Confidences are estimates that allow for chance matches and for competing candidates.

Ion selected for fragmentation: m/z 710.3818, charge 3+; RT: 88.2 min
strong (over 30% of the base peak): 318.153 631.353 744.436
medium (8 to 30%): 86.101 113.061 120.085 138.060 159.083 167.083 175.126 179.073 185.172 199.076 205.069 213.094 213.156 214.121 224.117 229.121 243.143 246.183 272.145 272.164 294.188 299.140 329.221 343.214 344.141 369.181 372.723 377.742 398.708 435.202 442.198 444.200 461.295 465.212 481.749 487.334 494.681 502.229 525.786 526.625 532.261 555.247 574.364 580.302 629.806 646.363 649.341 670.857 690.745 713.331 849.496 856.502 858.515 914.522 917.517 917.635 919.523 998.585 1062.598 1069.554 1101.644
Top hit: LVNRPSDNTAM(ox)GILELVDR
Assignment confidence: 0.90
Runners-up: -
Chemical formula: C89H153N27O31S
Monoisotopic mass: 2128.0947 Da
Intensity explained: 27%
Bonds covered: 5 of 18
Neutral mass: 2128.124 Da
Residues whose order the peaks leave open: L1-V2, N3-M11, G12-I13, E15-D18
Ions assigned: immonium L/I at 86.101, y1 at 175.126, a2 at 185.172, b2 at 213.156, y4-17^2 at 243.143, y2-18 at 272.145, internal M(ox)GI at 318.153, y6^2 at 372.723, b10-18^2 at 525.786, y5 at 631.353, y6 at 744.436, y8 at 914.522

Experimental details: Experimental condition: organism: Leptospira biflexa; strain: serovar Patoc strain Patoc 1 (Paris); fraction: gel section 9. The proteins had been digested by trypsin. Spectrometer: Q Exactive.